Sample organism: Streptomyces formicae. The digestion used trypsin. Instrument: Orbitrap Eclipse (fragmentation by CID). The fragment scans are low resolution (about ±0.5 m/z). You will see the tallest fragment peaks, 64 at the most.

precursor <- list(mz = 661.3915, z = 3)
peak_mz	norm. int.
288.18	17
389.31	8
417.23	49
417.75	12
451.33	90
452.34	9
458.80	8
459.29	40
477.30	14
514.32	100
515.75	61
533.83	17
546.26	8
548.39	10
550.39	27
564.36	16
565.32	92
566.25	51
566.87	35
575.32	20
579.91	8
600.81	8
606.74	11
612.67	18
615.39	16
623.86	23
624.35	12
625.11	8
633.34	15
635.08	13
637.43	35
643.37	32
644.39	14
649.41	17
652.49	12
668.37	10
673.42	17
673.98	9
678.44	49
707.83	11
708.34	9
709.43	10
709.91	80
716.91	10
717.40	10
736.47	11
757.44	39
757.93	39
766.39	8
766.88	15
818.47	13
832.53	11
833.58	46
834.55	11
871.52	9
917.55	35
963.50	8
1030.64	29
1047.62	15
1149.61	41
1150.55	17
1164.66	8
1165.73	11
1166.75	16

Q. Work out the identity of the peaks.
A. 451.33: y1 +K[TMTpro], 550.39: y2 +V, 637.43: y3 +S, 736.47: y4 +V, 833.58: y5 +P, 417.23: y5 2+, 668.37: b3 +[TMTpro]-VYT, 963.50: b6 +PPT, 1149.61: b7 +W, 575.32: b7 2+, 623.86: b8 2+ +P, 673.42: b9 2+ +V, 716.91: b10 2+ +S, 766.39: b11 2+ +V, 757.44: b11-H2O 2+, 452.34: y1 13C, 1150.55: b7 13C

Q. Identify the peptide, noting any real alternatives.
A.
  [TMTpro]-VYTPPTWPVSVK[TMTpro]	0.99

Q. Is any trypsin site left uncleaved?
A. No missed cleavages.